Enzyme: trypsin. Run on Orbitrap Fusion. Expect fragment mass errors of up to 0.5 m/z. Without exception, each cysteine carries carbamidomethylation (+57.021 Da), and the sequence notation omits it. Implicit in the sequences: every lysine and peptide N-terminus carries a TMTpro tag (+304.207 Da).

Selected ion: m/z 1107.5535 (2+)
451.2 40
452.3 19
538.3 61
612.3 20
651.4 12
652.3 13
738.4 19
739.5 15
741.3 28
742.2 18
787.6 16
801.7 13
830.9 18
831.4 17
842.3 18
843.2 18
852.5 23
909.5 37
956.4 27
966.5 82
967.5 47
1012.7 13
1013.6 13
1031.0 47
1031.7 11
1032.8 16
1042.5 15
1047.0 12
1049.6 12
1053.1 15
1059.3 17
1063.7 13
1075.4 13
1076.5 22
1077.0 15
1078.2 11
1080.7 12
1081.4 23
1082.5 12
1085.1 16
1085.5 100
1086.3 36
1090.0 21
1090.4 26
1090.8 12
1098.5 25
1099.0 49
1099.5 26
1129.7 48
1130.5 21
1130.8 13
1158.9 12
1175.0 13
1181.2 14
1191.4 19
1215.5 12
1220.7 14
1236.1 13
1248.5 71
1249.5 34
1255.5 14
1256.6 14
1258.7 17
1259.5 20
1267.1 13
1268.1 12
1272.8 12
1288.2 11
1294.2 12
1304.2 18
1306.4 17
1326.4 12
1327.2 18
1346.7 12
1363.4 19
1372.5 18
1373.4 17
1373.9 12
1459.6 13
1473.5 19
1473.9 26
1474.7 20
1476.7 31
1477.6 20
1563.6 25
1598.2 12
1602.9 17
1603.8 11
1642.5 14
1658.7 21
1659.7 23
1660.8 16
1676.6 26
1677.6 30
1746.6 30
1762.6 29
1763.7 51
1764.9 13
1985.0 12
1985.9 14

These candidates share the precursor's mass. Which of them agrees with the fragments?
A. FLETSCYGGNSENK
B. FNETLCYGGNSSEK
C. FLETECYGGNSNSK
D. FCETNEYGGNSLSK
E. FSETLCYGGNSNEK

D, sequence FCETNEYGGNSLSK. Series b and y, matched ions: 5 for A, 6 for B, 11 for C, 25 for D and 5 for E.

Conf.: confident
Identified fragments: 451.2 = y1, 538.3 = y2, 651.4 = y3, 738.4 = y4, 852.5 = y5, 909.5 = y6, 966.5 = y7, 1129.7 = y8, 1258.7 = y9, 1372.5 = y10, 452.3 = b1, 612.3 = b2, 741.3 = b3, 842.3 = b4, 956.4 = b5, 1085.5 = b6, 1248.5 = b7, 1476.7 = b10, 1563.6 = b11, 1676.6 = b12, 1763.7 = b13, 1459.6 = b10-NH3, 1658.7 = b12-H2O, 1098.5 = precursor-H2O 2+, 967.5 = y7 13C, 1086.3 = b6 13C, 1130.5 = y8 13C, 1249.5 = b7 13C, 1373.4 = y10 13C, 1477.6 = b10 13C, 1677.6 = b12 13C